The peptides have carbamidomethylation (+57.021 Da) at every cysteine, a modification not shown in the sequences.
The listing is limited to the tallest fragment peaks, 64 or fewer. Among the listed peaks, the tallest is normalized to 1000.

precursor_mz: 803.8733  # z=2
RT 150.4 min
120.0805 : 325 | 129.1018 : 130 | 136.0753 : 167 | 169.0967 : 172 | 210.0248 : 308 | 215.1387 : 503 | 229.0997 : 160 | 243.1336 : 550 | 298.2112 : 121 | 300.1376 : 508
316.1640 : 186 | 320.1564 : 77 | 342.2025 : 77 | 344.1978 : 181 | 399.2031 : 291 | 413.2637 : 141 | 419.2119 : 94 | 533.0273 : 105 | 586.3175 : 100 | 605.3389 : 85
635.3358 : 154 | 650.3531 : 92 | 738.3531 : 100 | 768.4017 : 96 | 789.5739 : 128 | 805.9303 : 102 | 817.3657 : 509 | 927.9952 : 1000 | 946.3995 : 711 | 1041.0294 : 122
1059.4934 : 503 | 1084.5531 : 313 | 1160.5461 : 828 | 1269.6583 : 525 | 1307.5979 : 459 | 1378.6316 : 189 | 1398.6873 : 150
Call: MPAFTIESMFYNR
Reliability: confident
Next best: nothing close
Chemical formula: C73H107N17O20S2
Theoretical neutral mass: 1605.7320 Da
Error: +0.0 ppm
Order taken from the database: S8-R13
Annotated peaks: 817.37 -> y6, 946.40 -> y7, 1059.49 -> y8, 1160.55 -> y9, 1307.60 -> y10, 1378.63 -> y11, 738.35 -> y12++, 229.10 -> b2, 300.14 -> b3, 169.10 -> internal PA, 215.14 -> internal TI, 243.13 -> internal IE, 316.16 -> internal PAF, 120.08 -> immonium F, 136.08 -> immonium Y

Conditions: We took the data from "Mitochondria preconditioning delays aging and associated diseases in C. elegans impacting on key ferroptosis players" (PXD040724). Sample origin: Caenorhabditis elegans. Experimental condition: material: whole worms; extract: tryptic digest of worm lysate. Digestion protease: trypsin. The measurements were made on Q Exactive.